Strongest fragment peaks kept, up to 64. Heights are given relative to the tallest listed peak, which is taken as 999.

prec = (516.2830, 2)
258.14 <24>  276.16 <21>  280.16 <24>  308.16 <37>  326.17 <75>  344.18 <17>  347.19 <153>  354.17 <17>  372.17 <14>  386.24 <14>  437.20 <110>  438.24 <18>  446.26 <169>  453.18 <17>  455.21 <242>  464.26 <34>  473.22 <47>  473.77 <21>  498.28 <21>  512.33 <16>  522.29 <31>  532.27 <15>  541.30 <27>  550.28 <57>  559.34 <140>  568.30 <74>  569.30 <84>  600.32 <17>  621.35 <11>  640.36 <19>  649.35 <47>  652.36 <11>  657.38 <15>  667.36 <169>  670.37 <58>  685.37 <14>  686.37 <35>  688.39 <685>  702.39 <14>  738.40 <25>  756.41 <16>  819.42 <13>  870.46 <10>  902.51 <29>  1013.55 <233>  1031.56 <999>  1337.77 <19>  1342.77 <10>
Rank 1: EK[hydroxyisobutyryl]ELVAEK
Estimated confidence: 0.90
Close rivals: none
Mods: hydroxyisobutyrylation on K2
Elemental formula: C45H78N10O17
Monoisotopic mass: 1030.5546 Da
Error: -3.1 ppm
Share of listed intensity explained: 75%
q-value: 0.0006
Protein: Early endosome antigen 1 (Eea1, Q8BL66)
Precursor neutral mass: 1030.551 Da
Stretches of unproven order: E7-K8
What each peak is:
258.14 <24>[y(2)-H2O]  276.16 <21>[y(2)]  280.16 <24>[?]  308.16 <37>[?]  326.17 <75>[b(2)-H2O]  344.18 <17>[b(2)]  347.19 <153>[y(3)]  354.17 <17>[?]  372.17 <14>[?]  386.24 <14>[?]  437.20 <110>[?]  438.24 <18>[?]  446.26 <169>[y(4)]  453.18 <17>[?]  455.21 <242>[b(3)-H2O]  464.26 <34>[?]  473.22 <47>[b(3)]  473.77 <21>[?]  498.28 <21>[?]  512.33 <16>[?]  522.29 <31>[?]  532.27 <15>[?]  541.30 <27>[?]  550.28 <57>[?]  559.34 <140>[y(5)]  568.30 <74>[b(4)-H2O]  569.30 <84>[?]  600.32 <17>[?]  621.35 <11>[?]  640.36 <19>[?]  649.35 <47>[?]  652.36 <11>[?]  657.38 <15>[a(5)]  667.36 <169>[b(5)-H2O]  670.37 <58>[y(6)-H2O]  685.37 <14>[b(5)]  686.37 <35>[?]  688.39 <685>[y(6)]  702.39 <14>[?]  738.40 <25>[b(6)-H2O]  756.41 <16>[b(6)]  819.42 <13>[?]  870.46 <10>[?]  902.51 <29>[y(7)]  1013.55 <233>[?]  1031.56 <999>[p]  1337.77 <19>[?]  1342.77 <10>[?]

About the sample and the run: The biological source of the sample is Mus musculus. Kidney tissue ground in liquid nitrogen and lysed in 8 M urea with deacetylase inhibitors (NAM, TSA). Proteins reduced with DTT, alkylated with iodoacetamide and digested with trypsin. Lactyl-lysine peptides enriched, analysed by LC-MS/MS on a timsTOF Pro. Conditions of this sample: material: kidney. The peptides result from digestion with trypsin. The experiment used timsTOF Pro as its mass spectrometer. Peaks come from MaxQuant's processed lists, in which most multiply charged fragments are given as 1+.